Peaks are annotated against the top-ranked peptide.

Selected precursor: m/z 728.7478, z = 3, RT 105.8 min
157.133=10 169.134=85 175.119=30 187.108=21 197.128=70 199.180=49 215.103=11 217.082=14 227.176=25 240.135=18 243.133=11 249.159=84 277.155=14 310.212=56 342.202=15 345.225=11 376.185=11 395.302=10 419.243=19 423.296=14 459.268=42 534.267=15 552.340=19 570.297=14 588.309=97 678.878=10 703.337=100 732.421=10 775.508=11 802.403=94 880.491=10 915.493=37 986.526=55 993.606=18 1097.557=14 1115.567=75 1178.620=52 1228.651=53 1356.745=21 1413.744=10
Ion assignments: y1+ +R = 175.119 | y3+ +GL = 345.225 | y4+ +N = 459.268 | y5+ +E = 588.309 | y6+ +D = 703.337 | y7+ +V = 802.403 | y8+ +I = 915.493 | y9+ +A = 986.526 | y10+ +E = 1115.567 | y11+ +I = 1228.651 | y12+ +K = 1356.745 | y12++ = 678.878 | b2+ +YL = 277.155 | y5-H2O+ = 570.297 | y10-H2O+ = 1097.557 | a2+ = 249.159 | PV-CO internal = 169.134 | VD-CO internal = 187.108 | PV internal = 197.128 | LL-CO internal = 199.180 | VD internal = 215.103 | LL internal = 227.176 | LE internal = 243.133 | LPV internal = 310.212 | LPVL internal = 423.296 | PVLLE internal = 552.340
Peptide call: YLPVLLEKIEAIVDENGLR, 99%
Formula: C100H166N24O30; Explained intensity: 83%; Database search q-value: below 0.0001; Neutral mass: 2183.222 Da

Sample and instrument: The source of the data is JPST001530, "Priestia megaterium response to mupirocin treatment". Sample source (organism): Priestia megaterium NBRC 15308 = ATCC 14581. The sample: strain: NBRC 15308 (ATCC 14581). Protease used: trypsin. MS used: Q Exactive.